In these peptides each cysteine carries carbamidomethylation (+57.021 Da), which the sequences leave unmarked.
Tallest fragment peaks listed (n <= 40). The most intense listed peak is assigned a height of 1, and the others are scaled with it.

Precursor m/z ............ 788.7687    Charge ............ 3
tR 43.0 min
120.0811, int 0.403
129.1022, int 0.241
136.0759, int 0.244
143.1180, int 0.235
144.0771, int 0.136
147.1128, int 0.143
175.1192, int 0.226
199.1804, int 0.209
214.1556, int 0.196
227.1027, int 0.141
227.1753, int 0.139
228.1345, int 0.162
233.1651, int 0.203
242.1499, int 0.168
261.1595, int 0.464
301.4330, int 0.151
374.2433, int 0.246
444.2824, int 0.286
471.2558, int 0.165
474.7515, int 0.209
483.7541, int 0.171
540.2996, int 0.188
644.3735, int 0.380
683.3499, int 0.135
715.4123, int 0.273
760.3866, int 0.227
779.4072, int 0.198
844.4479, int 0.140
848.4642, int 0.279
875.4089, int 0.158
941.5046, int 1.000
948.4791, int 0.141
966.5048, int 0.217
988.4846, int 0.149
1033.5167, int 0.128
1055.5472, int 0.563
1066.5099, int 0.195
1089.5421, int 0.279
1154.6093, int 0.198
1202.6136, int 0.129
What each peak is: none made
Ranked matches: unknown

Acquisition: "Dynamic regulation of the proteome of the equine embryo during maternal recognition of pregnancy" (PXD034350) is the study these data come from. The origin of the sample is Equus caballus. Embryo samples concentrated on 10K Amicon filters, short SDS-PAGE, in-gel reduction, alkylation, LysC and trypsin digestion; nano-LC on a 50 cm C18 EasySpray column coupled to a Q Exactive HF-X, data-dependent acquisition, MaxQuant analysis. Sample conditions: material: embryo (conceptus). The proteins had been digested by trypsin. Precursor fragmentation: HCD.